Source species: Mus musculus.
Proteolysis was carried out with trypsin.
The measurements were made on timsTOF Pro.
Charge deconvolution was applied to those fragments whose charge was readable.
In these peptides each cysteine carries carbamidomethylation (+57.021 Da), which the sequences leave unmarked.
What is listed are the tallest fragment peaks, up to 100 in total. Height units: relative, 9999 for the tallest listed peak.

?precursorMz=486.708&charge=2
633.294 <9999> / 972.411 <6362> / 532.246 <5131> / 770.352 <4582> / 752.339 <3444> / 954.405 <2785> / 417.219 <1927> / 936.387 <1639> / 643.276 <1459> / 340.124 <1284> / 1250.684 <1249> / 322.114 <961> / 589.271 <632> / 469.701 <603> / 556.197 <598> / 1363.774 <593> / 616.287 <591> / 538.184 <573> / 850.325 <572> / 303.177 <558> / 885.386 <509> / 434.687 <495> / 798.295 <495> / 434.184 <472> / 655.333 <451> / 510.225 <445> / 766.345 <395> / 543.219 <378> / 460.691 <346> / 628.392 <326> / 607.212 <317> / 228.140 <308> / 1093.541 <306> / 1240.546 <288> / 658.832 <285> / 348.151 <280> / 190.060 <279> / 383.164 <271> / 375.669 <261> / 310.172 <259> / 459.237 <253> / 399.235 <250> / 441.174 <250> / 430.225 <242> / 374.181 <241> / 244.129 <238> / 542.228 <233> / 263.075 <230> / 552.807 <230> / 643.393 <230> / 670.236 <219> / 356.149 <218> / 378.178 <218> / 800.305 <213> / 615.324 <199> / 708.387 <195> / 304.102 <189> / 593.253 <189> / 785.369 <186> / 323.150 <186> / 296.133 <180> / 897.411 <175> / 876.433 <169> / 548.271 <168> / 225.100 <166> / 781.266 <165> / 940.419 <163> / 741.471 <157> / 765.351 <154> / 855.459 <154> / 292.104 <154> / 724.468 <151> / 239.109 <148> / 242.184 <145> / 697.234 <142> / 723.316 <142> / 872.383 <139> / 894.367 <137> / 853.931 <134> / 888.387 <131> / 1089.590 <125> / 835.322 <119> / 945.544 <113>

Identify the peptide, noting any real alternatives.
1. SDHTDNQR 0.99

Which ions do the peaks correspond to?
m/z 303.177: y2
m/z 417.219: y3
m/z 532.246: y4
m/z 633.294: y5
m/z 770.352: y6
m/z 885.386: y7
m/z 340.124: b3
m/z 441.174: b4
m/z 556.197: b5
m/z 670.236: b6
m/z 798.295: b7
m/z 752.339: y6-H2O
m/z 434.184: y7-H2O²⁺
m/z 322.114: b3-H2O
m/z 538.184: b5-H2O
m/z 781.266: b7-NH3
m/z 972.411: prec
m/z 434.687: y7-H2O²⁺ iso1